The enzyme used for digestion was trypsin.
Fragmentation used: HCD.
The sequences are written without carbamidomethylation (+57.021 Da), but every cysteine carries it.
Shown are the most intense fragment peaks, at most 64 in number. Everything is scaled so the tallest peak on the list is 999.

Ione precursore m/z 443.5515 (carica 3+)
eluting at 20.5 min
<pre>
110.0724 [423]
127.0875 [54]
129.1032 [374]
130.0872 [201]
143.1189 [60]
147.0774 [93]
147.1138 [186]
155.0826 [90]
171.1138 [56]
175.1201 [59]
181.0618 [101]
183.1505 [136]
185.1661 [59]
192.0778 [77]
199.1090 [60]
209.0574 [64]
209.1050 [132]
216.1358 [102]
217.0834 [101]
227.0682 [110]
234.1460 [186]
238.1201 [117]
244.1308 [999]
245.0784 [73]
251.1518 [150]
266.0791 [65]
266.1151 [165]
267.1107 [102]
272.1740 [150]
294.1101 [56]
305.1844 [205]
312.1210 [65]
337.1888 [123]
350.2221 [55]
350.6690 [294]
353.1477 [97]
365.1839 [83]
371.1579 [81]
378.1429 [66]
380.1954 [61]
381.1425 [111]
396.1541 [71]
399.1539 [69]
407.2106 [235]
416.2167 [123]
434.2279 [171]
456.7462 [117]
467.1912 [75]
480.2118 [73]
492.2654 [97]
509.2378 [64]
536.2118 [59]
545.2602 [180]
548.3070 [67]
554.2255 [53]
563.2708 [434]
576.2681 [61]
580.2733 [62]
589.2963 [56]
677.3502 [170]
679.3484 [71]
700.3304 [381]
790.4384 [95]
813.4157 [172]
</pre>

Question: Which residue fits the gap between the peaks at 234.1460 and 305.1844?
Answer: The residue matching the gap of 71.0384 is alanine (A), residue mass 71.0371.

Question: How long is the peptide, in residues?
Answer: 12 residues long.

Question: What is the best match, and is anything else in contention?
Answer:
* DETAVLHEEASK	99%

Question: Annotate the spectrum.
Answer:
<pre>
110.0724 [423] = imm H
127.0875 [54] = unknown
129.1032 [374] = y1-H2O+
130.0872 [201] = y1-NH3+
143.1189 [60] = int(AV-CO)
147.0774 [93] = unknown
147.1138 [186] = y1+
155.0826 [90] = unknown
171.1138 [56] = int(AV)
175.1201 [59] = unknown
181.0618 [101] = unknown
183.1505 [136] = unknown
185.1661 [59] = unknown
192.0778 [77] = unknown
199.1090 [60] = unknown
209.0574 [64] = unknown
209.1050 [132] = y4-NH3++
216.1358 [102] = y2-H2O+
217.0834 [101] = a2+
227.0682 [110] = b2-H2O+
234.1460 [186] = y2+
238.1201 [117] = unknown
244.1308 [999] = unknown
245.0784 [73] = b2+
251.1518 [150] = int(LH)
266.0791 [65] = unknown
266.1151 [165] = unknown
267.1107 [102] = int(HE)
272.1740 [150] = unknown
294.1101 [56] = unknown
305.1844 [205] = y3+
312.1210 [65] = unknown
337.1888 [123] = unknown
350.2221 [55] = int(VLH)
350.6690 [294] = y6++
353.1477 [97] = unknown
365.1839 [83] = unknown
371.1579 [81] = unknown
378.1429 [66] = int(HEE-H2O)
380.1954 [61] = int(LHE)
381.1425 [111] = unknown
396.1541 [71] = int(HEE)
399.1539 [69] = b4-H2O+
407.2106 [235] = y7++
416.2167 [123] = y4-H2O+
434.2279 [171] = y4+
456.7462 [117] = y8++
467.1912 [75] = int(HEEA)
480.2118 [73] = unknown
492.2654 [97] = y9++
509.2378 [64] = int(LHEE)
536.2118 [59] = unknown
545.2602 [180] = y5-H2O+
548.3070 [67] = unknown
554.2255 [53] = unknown
563.2708 [434] = y5+
576.2681 [61] = unknown
580.2733 [62] = unknown
589.2963 [56] = unknown
677.3502 [170] = unknown
679.3484 [71] = unknown
700.3304 [381] = y6+
790.4384 [95] = unknown
813.4157 [172] = y7+
</pre>

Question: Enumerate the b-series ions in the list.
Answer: b2.

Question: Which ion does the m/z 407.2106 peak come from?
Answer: At m/z 407.2106: y7++, corresponding to the last 7 residues (LHEEASK), charge 2+.

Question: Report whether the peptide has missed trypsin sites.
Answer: Zero.

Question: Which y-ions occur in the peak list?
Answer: y1, y2, y3, y4, y5, y6, y7, y8 and y9.